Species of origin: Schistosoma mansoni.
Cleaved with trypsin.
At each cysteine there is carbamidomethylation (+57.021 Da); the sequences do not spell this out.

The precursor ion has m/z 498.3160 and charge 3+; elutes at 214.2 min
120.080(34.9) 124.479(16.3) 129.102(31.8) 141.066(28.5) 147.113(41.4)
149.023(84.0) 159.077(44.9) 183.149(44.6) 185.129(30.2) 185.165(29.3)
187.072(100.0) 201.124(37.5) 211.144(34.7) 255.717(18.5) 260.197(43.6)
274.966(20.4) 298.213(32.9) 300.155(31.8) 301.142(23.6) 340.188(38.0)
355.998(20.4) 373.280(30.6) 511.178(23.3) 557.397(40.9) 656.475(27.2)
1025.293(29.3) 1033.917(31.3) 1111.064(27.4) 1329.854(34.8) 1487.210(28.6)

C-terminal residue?
K, lysine.

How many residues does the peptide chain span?
Length: 14 residues.

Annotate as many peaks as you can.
[(187.07, "b2"), (159.08, "a2"), (260.20, "y2"), (147.11, "y1"), (557.40, "y5"), (340.19, "int(PLE)"), (298.21, "int(LAL)"), (129.10, "y1-H2O"), (300.16, "b3"), (373.28, "y3"), (656.48, "y6")]

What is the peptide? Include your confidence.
{"GELVPLEVVLALLK": "secure"}